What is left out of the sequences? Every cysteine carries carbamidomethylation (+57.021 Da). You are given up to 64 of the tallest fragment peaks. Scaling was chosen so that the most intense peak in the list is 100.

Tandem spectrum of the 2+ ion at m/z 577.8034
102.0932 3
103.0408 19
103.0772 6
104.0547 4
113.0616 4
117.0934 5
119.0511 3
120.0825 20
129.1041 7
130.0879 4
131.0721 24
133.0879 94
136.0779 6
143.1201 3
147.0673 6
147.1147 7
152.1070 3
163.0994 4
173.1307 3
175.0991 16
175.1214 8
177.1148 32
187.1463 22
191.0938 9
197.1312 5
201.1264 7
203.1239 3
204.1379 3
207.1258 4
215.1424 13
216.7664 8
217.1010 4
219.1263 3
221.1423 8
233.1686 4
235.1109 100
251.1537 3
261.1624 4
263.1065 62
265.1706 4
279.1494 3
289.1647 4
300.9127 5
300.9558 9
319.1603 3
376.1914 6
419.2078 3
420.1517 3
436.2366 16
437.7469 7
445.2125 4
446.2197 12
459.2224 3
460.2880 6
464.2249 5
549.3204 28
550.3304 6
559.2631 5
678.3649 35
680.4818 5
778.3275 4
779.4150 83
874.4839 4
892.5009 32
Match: DFLTELFNR
Probability correct: 99%
Lower-ranked matches: nothing close
Molecular formula: C53H79N13O16; Neutral mass: 1153.592 Da
Peak annotations:
235.11	a2+
779.42	y6+
263.11	b2+
678.36	y5+
892.50	y7+
549.32	y4+
187.15	int(LT-CO)
120.08	imm F
436.24	y3+
215.14	int(LT)
175.12	y1+
437.75	y7-H2O++
376.19	b3+
197.13	int(LT-H2O)
874.48	y7-H2O+
289.16	y2+
233.17	int(FL-CO)
261.16	int(FL)
419.21	y3-NH3+

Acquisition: Sample details: material: bacterial cells; medium: meat simulation medium; time: exponential growth phase. enzyme=trypsin. Instrument used: Q Exactive HF-X. Fragmentation used: HCD.